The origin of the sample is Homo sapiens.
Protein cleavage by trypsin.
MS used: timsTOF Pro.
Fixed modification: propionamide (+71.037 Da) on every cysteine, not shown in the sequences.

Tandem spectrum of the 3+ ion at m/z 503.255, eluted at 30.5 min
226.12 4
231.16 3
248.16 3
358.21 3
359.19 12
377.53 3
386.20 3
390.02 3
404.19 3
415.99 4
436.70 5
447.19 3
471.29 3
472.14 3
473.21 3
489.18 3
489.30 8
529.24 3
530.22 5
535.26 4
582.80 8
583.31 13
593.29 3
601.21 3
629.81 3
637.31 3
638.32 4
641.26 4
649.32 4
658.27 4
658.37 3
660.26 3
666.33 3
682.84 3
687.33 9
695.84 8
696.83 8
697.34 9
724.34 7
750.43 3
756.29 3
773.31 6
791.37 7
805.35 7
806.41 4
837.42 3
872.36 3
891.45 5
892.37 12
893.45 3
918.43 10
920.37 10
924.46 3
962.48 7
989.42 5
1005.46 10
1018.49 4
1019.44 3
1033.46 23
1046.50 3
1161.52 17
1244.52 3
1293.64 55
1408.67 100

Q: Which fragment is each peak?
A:
* 1408.67 = y11+
* 1293.64 = y10+
* 359.19 = y3-NH3+
* 582.80 = y9++
* 489.30 = y4+
* 695.84 = y11-H2O++
* 436.70 = b7++
* 530.22 = internal DEER
* 638.32 = y10-H2O++
* 358.21 = y3-H2O+
* 1019.44 = b8+
* 750.43 = y6+
* 872.36 = b7+
* 248.16 = y2+
* 471.29 = y4-H2O+

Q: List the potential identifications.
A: VDEERENFLQTK (secure)

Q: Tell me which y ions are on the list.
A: y2, y4, y6, y9, y10 and y11.

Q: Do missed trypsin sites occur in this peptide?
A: Missed cleavages: 1; C-terminal to R5.

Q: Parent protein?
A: Large ribosomal subunit protein uL1m (MRPL1, Q9BYD6), residues 245 to 256.